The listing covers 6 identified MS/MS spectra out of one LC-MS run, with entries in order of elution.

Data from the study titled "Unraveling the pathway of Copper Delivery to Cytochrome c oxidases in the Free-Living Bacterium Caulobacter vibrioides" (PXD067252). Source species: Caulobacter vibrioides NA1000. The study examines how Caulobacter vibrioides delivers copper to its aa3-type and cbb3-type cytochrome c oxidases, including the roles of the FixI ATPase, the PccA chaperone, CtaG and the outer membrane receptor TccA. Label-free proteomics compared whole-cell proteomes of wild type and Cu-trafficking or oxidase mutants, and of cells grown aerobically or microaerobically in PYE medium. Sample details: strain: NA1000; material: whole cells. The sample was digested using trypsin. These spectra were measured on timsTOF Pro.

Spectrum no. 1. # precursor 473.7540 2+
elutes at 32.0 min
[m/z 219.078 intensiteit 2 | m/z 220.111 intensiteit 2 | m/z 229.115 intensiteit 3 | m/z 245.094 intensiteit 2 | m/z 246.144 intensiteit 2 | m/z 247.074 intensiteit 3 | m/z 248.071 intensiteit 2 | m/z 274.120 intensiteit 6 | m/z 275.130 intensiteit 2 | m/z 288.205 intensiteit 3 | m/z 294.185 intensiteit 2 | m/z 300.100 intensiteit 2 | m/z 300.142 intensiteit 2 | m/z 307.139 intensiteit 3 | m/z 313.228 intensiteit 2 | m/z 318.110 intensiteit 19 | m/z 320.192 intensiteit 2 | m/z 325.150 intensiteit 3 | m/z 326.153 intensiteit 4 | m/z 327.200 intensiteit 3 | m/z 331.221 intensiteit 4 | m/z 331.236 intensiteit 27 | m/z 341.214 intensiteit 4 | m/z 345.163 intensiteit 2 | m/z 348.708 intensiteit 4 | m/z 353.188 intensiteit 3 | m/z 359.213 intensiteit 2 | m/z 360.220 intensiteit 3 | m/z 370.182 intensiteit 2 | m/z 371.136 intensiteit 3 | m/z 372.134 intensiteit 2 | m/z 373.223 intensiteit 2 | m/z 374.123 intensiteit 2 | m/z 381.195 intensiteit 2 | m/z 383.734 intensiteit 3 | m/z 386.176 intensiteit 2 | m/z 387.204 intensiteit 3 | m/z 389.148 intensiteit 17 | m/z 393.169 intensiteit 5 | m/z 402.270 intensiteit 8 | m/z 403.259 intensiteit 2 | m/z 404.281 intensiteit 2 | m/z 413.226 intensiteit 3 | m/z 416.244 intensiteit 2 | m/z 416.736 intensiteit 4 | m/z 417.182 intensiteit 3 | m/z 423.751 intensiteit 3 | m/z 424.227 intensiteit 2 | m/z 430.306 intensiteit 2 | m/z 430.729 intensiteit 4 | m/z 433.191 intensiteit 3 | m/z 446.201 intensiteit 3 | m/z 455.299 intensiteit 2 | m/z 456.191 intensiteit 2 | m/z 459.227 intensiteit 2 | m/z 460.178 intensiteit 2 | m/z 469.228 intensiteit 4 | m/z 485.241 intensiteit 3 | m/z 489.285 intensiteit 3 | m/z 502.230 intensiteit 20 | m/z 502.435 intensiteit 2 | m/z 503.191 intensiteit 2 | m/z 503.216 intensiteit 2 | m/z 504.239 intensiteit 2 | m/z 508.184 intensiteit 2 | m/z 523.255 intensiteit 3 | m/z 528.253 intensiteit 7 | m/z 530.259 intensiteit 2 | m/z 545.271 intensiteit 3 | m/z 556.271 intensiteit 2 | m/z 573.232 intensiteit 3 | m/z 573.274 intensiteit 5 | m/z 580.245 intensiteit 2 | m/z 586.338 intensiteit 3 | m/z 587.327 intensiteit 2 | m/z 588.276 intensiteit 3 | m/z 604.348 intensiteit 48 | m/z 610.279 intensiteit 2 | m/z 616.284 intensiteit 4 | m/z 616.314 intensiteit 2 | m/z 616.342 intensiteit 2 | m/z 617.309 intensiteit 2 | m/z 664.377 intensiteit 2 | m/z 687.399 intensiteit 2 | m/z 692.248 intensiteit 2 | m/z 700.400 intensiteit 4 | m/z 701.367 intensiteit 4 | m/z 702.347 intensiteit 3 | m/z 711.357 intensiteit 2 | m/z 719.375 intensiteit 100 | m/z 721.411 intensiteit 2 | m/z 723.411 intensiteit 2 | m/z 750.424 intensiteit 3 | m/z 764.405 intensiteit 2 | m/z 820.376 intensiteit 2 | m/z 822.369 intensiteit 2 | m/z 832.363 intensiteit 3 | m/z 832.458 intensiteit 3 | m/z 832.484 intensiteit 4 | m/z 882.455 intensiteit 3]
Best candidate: GGIDMAAIAK
Estimated confidence: very high
Share of listed intensity explained: 54%
Assigned peaks: int(DM-CO) (219.08), int(DM) (247.07), int(MAA) (274.12), int(DMA) (318.11), b4-H2O (325.15), int(AAIA) (327.20), y3 (331.24), int(MAAI) (387.20), int(DMAA) (389.15), y4 (402.27), y8(2+) (416.74), int(GIDM) (417.18), b5-H2O (456.19), y6-NH3 (587.33), y6 (604.35), b7 (616.28), y7-H2O (701.37), y7-NH3 (702.35), b8-H2O (711.36), y7 (719.38), y8 (832.46)

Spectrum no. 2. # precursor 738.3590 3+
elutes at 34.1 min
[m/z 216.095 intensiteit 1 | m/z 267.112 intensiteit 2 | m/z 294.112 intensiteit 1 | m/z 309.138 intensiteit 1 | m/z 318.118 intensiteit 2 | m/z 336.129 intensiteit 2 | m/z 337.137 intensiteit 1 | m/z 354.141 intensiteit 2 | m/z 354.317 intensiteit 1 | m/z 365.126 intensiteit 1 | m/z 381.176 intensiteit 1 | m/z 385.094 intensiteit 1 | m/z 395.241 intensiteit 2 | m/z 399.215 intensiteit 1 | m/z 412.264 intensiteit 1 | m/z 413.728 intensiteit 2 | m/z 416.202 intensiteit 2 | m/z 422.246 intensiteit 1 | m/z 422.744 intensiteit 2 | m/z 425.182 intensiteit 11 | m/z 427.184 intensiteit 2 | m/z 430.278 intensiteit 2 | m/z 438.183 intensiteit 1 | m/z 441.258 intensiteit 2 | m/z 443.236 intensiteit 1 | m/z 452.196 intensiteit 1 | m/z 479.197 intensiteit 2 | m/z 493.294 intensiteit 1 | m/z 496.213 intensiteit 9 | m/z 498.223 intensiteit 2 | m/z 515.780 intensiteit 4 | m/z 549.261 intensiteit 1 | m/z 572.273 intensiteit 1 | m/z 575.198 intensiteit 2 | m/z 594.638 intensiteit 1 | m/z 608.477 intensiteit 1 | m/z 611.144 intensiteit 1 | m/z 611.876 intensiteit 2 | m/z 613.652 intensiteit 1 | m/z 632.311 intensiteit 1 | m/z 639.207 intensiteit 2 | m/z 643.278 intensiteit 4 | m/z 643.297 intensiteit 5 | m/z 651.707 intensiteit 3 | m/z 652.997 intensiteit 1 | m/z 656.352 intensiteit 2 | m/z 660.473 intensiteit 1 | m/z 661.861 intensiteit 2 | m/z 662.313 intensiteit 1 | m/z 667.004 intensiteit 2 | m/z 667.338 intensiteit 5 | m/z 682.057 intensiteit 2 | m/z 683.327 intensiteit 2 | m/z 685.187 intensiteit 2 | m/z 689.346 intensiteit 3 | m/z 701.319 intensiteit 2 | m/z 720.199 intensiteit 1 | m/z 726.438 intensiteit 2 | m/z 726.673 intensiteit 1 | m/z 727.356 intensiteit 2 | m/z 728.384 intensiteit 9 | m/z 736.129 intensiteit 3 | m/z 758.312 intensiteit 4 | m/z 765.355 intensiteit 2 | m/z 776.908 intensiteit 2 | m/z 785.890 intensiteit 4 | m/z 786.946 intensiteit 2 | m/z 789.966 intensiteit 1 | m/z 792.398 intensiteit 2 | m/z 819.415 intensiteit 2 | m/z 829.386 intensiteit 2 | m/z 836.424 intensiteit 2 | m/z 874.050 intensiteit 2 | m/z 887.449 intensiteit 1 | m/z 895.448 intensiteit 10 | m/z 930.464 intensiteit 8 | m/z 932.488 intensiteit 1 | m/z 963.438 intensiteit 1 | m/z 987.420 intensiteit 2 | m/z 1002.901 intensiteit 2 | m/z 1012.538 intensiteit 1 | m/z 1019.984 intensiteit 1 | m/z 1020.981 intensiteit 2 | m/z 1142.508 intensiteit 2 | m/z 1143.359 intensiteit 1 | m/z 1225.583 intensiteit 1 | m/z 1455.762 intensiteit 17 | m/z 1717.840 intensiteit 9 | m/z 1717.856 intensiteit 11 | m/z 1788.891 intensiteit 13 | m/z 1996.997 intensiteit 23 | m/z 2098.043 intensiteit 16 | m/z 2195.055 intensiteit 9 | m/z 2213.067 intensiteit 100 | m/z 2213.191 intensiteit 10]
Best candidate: DTHAAFDPVTEADRGAEAAIR
Estimated confidence: very high
Share of listed intensity explained: 60%
Assigned peaks: b3-H2O (336.13), b3 (354.14), y8-NH3(2+) (413.73), y8(2+) (422.25), b4 (425.18), y4 (430.28), b5 (496.21), b6 (643.28), y14(2+) (728.38), b7 (758.31), y15(2+) (785.89), y18(2+) (930.46), b19(2+) (963.44), b20(2+) (1019.98), y14 (1455.76), y16 (1717.86), y17 (1788.89), y19 (1997.00), y20 (2098.04), parent (2213.07)

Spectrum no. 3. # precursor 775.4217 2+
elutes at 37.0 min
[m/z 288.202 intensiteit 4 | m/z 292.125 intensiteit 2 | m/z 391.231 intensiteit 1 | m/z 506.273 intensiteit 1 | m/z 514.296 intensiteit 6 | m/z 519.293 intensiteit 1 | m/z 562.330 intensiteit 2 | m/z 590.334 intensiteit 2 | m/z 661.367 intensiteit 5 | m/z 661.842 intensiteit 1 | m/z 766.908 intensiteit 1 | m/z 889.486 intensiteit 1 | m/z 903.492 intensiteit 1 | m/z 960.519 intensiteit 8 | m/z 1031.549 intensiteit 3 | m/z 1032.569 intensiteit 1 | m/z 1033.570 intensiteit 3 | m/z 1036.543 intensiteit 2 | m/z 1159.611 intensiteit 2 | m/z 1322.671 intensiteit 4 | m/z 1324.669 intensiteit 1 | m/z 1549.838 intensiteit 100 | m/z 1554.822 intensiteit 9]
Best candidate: KVYQAGELFPELR
Estimated confidence: very high
Share of listed intensity explained: 89%
Assigned peaks: y2 (288.20), b3 (391.23), y4 (514.30), b4 (519.29), a5 (562.33), b5 (590.33), y5 (661.37), y11(2+) (661.84), parent-NH3(2+) (766.91), b8 (889.49), y7 (903.49), y8 (960.52), y9 (1031.55), b9 (1036.54), y10 (1159.61), y11 (1322.67), parent (1549.84)

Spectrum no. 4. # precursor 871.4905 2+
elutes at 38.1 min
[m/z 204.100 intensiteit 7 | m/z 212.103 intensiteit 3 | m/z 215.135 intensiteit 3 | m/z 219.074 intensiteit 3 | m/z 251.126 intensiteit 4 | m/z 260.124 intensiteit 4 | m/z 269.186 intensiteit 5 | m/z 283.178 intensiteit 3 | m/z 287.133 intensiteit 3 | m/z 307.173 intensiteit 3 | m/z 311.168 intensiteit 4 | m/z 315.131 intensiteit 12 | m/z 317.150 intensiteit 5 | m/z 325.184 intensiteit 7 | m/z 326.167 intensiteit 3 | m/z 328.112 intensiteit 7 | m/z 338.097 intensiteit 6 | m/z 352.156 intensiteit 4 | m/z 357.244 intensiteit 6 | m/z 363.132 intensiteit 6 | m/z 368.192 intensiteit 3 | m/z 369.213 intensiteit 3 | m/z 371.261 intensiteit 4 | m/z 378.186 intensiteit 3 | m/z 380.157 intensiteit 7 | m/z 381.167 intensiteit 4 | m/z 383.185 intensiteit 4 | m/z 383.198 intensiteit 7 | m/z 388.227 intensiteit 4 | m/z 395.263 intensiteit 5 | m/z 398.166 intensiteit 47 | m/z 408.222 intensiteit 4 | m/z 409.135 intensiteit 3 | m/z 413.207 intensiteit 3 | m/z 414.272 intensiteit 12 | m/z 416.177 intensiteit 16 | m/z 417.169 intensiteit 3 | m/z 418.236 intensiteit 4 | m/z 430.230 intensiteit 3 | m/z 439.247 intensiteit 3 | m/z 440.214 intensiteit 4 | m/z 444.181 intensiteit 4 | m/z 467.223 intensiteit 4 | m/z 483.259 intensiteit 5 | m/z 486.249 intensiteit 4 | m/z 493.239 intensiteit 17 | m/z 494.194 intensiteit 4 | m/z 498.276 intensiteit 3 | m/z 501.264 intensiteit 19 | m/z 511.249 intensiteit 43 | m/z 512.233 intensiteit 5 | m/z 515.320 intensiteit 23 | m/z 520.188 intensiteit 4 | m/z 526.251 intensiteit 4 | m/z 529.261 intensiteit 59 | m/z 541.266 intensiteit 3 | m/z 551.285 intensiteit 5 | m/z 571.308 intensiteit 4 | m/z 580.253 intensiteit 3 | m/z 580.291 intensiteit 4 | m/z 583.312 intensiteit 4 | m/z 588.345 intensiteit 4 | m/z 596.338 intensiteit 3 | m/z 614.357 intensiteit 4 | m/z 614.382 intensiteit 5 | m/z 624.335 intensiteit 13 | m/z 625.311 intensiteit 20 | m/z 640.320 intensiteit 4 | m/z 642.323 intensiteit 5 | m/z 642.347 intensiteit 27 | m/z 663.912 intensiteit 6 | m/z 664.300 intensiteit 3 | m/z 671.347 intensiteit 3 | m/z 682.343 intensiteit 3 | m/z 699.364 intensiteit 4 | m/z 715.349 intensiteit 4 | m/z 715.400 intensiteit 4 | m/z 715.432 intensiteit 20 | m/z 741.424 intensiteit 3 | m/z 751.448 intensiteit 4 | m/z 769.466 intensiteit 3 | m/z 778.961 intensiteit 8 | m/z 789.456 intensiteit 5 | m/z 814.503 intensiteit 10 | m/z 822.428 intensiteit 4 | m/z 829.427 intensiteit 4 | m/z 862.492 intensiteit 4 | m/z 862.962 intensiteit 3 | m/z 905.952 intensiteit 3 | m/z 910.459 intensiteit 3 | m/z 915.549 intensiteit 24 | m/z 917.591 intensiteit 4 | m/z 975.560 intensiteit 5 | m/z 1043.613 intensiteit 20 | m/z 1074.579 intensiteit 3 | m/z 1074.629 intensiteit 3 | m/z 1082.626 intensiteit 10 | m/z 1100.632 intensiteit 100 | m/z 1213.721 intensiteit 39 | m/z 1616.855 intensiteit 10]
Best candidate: ADQTLIGQTVTVTGPLK
Estimated confidence: very high
Share of listed intensity explained: 65%
Assigned peaks: a3 (287.13), b3 (315.13), y3 (357.24), int(TGPL) (369.21), b4-H2O (398.17), y4 (414.27), b4 (416.18), int(QTVT) (430.23), a5 (501.26), b5-H2O (511.25), b5-NH3 (512.23), y5 (515.32), b5 (529.26), y6 (614.38), b6-H2O (624.34), b6-NH3 (625.31), b6 (642.35), y13(2+) (663.91), b7-NH3 (682.34), b7 (699.36), y7 (715.43), y8 (814.50), parent-H2O(2+) (862.49), parent-NH3(2+) (862.96), b9-H2O (910.46), y9 (915.55), y10 (1043.61), y11-H2O (1082.63), y11 (1100.63), y12 (1213.72)

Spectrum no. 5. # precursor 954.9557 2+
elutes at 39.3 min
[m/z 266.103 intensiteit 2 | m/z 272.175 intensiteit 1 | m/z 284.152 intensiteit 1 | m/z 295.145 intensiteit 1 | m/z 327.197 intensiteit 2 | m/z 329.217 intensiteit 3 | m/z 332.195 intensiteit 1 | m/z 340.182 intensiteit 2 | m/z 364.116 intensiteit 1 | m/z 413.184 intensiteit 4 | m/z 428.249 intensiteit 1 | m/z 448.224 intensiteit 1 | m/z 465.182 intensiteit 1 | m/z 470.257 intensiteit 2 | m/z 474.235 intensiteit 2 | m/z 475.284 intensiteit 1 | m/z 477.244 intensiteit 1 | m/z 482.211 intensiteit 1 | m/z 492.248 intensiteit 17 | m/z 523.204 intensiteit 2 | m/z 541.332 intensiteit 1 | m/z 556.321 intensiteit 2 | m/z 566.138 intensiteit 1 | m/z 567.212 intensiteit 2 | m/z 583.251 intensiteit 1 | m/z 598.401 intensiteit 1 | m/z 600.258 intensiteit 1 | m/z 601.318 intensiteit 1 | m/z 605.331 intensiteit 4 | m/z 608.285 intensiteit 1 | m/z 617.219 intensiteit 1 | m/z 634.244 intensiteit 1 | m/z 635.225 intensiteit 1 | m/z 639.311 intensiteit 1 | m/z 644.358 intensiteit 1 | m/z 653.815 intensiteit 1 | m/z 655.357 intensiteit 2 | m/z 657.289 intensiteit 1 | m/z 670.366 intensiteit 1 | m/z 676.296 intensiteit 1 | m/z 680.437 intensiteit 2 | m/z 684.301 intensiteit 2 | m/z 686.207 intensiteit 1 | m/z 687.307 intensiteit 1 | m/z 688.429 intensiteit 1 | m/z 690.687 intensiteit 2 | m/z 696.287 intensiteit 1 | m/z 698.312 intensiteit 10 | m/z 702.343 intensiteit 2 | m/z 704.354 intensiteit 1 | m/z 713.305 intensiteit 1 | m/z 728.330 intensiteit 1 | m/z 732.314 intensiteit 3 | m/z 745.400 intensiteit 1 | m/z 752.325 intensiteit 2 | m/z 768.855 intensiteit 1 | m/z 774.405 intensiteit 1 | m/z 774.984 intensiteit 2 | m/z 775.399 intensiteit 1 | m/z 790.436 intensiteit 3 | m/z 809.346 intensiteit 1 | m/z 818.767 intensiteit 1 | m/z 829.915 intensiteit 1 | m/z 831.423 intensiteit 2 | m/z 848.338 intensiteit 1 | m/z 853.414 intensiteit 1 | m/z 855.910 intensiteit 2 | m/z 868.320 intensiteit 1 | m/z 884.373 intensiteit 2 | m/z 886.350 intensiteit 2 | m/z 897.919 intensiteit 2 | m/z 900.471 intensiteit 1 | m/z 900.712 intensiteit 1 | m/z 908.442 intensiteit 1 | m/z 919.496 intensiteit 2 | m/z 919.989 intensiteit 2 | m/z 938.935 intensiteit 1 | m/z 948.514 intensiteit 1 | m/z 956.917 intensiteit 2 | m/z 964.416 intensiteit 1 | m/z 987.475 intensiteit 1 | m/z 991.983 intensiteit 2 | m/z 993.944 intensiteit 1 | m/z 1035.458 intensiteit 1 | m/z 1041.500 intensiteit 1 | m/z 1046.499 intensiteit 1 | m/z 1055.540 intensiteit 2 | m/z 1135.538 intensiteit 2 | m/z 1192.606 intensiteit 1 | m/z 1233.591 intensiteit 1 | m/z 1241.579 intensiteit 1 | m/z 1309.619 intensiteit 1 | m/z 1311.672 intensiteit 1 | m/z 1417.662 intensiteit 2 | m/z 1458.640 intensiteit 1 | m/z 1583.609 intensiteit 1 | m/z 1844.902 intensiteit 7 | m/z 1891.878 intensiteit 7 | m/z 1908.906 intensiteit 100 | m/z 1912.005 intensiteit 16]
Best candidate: WPEGEVADSSFVIPTM(ox)K
Estimated confidence: high
Share of listed intensity explained: 48%
Assigned peaks: b3 (413.18), y4-CH4SO (428.25), y4-H2O (474.24), y4 (492.25), y5-CH4SO (541.33), y5 (605.33), b6 (698.31), b8 (884.37), b13 (1417.66), parent (1908.91)

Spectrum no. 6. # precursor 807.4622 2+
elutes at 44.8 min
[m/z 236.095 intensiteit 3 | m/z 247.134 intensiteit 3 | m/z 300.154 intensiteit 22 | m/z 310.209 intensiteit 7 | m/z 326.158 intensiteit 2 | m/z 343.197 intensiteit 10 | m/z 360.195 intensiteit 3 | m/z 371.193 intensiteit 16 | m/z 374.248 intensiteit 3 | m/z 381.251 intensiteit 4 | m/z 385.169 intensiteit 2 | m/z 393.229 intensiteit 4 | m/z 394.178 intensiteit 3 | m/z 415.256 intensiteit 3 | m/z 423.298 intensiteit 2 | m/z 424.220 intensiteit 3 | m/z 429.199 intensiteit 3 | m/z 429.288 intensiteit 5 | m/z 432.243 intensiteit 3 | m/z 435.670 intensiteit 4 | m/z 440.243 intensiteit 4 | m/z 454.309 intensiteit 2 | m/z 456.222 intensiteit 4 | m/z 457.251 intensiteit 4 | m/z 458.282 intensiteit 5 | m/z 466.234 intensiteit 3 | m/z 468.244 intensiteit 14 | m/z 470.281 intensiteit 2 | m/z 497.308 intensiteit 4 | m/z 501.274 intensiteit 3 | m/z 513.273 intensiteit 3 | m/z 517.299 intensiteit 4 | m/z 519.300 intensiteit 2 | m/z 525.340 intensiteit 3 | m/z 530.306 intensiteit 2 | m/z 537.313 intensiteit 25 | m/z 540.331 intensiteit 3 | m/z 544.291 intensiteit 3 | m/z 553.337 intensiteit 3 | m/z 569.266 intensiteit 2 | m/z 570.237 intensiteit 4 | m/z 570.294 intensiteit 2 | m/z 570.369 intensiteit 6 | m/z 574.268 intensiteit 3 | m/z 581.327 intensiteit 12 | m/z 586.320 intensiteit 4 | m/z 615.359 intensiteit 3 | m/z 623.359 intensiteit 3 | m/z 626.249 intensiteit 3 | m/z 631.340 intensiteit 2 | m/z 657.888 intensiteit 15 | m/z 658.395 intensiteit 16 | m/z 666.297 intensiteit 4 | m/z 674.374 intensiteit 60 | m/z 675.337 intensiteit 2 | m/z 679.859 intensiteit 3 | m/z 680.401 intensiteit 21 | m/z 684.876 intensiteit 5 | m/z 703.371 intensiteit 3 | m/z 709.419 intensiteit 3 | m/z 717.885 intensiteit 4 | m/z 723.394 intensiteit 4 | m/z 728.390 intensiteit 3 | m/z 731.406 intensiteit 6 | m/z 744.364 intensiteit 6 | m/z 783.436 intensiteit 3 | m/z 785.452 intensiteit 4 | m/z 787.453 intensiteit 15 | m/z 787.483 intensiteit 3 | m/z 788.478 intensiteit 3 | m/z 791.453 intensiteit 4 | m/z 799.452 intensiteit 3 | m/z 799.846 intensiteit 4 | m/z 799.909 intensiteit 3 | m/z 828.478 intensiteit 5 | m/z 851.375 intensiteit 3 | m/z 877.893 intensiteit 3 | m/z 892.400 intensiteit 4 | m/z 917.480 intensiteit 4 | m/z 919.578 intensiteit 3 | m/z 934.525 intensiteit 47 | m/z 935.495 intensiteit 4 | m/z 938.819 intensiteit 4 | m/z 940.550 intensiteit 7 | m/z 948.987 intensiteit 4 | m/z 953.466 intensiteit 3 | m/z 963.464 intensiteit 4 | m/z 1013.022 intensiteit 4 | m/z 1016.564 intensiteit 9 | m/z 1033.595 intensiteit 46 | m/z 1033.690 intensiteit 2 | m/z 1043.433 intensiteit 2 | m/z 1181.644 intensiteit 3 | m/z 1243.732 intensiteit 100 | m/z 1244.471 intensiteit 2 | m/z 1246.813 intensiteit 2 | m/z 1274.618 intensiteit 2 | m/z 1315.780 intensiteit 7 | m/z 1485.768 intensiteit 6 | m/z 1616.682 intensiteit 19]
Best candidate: GLEAPIVFLPETTVK
Estimated confidence: very high
Share of listed intensity explained: 59%
Assigned peaks: b3 (300.15), a4 (343.20), b4 (371.19), int(APIV) (381.25), int(PETT) (429.20), b5 (468.24), y9(2+) (517.30), a6 (553.34), int(PIVFL) (570.37), b6 (581.33), y12(2+) (657.89), y12(2+)+i (658.40), y6 (674.37), b7 (680.40), y7 (787.45), y8-NH3 (917.48), y8 (934.53), b9 (940.55), y9-NH3 (1016.56), y9 (1033.60), y11 (1243.73)